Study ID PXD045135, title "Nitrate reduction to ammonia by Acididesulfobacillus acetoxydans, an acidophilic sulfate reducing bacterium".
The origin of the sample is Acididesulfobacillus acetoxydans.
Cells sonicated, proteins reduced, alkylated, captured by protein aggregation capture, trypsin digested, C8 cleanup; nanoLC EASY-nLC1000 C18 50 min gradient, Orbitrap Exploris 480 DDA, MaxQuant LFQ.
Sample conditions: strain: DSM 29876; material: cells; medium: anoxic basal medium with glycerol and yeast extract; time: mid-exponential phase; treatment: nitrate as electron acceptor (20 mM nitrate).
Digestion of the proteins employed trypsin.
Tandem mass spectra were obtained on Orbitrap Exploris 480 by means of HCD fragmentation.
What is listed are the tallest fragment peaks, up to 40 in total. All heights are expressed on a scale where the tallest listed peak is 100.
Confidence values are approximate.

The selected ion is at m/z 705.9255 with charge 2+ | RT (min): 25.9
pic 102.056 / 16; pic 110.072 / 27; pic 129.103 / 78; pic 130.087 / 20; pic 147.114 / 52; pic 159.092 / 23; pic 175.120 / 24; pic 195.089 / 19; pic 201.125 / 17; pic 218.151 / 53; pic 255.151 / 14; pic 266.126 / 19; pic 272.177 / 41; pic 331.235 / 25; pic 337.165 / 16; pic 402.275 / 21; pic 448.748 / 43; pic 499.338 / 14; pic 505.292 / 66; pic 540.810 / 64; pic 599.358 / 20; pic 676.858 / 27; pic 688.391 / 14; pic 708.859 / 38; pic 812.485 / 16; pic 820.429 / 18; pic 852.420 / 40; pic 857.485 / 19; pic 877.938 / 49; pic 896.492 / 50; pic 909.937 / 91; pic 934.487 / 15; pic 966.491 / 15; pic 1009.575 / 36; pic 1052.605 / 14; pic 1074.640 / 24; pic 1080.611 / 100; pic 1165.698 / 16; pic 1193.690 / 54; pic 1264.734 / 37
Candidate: SLRLEPEALALAK - 0.99
PTMs: none
Elemental formula: C63H111N17O19
Precursor mass error: +8.7 ppm
Explained intensity: 58%
Bonds covered: 7 of 12
Fragment annotation: 1080.611 = b10; 129.103 = y1-H2O; 505.292 = b9++; 540.810 = b10++; 1193.690 = b11; 218.151 = y2; 147.114 = y1; 896.492 = b8; 448.748 = b8++; 1264.734 = b12; 1009.575 = b9; 331.235 = y3; 402.275 = y4; 599.358 = b5; 130.087 = y1-NH3; 201.125 = b2; 102.056 = E immonium; 1165.698 = a11; 812.485 = y8